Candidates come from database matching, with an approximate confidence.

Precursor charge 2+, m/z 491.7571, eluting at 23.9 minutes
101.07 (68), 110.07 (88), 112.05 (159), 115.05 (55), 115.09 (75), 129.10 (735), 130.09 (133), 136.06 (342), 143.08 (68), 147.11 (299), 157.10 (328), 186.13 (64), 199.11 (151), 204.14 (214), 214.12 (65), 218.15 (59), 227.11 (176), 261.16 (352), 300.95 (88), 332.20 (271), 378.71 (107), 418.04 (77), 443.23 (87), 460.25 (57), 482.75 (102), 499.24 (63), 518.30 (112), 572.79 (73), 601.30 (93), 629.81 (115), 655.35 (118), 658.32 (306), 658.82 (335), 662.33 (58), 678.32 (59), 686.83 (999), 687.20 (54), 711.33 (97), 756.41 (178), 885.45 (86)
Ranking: {"PETHATQAK": "99%"}
PTMs: none
Monoisotopic mass: 981.4880 Da
Precursor error: +11.9 ppm
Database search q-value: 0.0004
Source protein: Serine-rich aggregation substance UasX (uasX, A0A9Q3SX09)
Location: 330-338
Species: Leuconostoc gasicomitatum
Order taken from the database: A5-Q7
Peak annotations: 101.07: imm(Q), 110.07: imm(H), 129.10: y1-18, 130.09: y1-17, 147.11: y1, 199.11: a2, 218.15: y2, 227.11: b2, 378.71: y7^2, 443.23: y8^2, 482.75: prec-18^2, 518.30: y5, 655.35: y6, 756.41: y7, 885.45: y8

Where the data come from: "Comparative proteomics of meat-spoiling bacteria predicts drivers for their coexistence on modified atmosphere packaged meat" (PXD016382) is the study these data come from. Sample conditions: material: bacterial cells; medium: meat simulation medium; time: exponential growth phase. Protease used: trypsin. Fragmentation: HCD; instrument: Q Exactive HF-X.